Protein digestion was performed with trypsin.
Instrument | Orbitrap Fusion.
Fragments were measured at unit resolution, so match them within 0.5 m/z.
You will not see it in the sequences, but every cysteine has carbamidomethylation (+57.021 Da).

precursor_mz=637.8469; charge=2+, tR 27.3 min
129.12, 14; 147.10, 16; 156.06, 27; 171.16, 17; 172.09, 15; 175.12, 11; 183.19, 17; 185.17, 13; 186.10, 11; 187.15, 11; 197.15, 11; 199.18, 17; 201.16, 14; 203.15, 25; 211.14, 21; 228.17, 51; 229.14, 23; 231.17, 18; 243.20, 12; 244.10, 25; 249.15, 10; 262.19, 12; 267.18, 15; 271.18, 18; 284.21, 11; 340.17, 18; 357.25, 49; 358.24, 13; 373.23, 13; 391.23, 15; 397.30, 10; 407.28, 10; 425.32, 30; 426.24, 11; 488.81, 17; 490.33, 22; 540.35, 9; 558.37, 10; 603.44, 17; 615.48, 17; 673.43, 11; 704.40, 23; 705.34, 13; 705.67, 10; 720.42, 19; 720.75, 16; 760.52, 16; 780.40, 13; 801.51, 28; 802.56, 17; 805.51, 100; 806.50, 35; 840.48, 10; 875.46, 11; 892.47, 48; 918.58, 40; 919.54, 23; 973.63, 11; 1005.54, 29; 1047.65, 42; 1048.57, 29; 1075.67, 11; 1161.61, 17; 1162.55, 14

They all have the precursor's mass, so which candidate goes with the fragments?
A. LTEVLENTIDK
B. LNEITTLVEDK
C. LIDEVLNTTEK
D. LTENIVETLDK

B, LNEITTLVEDK. In terms of matched b and y ions, the counts are 3 for A, 12 for B, 4 for C and 4 for D.

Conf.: high, 99%
Peak identities:
y1-18: 129.12
y1: 147.10
b2-17: 211.14
b2: 228.17
y2: 262.19
b3-17: 340.17
b3: 357.25
b3 iso1: 358.24
y3-18: 373.23
y3: 391.23
y4: 490.33
y5: 603.44
y6: 704.40
y6 iso1: 705.34
y7: 805.51
y7 iso1: 806.50
y8: 918.58
y8 iso1: 919.54
y9: 1047.65
y9 iso1: 1048.57
y10: 1161.61
y10 iso1: 1162.55